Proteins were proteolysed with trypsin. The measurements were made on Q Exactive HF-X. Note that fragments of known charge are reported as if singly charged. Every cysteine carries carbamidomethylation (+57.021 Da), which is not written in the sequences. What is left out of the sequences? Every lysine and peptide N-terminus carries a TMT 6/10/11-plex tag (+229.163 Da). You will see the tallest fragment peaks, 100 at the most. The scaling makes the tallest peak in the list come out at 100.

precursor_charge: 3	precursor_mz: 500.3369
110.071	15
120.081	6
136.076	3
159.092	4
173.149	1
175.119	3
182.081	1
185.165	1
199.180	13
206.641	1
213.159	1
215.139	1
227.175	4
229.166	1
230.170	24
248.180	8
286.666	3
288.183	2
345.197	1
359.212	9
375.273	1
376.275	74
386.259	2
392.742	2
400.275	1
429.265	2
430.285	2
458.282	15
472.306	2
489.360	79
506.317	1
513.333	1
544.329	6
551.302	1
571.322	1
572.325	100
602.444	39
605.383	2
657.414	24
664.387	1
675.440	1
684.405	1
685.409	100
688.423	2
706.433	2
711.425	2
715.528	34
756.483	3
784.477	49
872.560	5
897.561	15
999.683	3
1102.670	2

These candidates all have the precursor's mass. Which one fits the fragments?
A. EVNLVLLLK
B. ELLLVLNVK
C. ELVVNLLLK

It's A: EVNLVLLLK. The b and y ion matches total 10 for A, 3 for B and 8 for C.

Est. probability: 99%
Fragment ions:
m/z 572.325: b3
m/z 685.409: b4
m/z 489.360: y2
m/z 376.275: y1
m/z 784.477: b5
m/z 602.444: y3
m/z 715.528: y4
m/z 230.170: cleaved tag
m/z 657.414: a4
m/z 897.561: b6
m/z 458.282: b2
m/z 199.180: int. LL-CO
m/z 359.212: b1
m/z 544.329: a3
m/z 227.175: int. LL
m/z 756.483: a5
m/z 430.285: a2
m/z 185.165: int. LV-CO
m/z 213.159: int. LV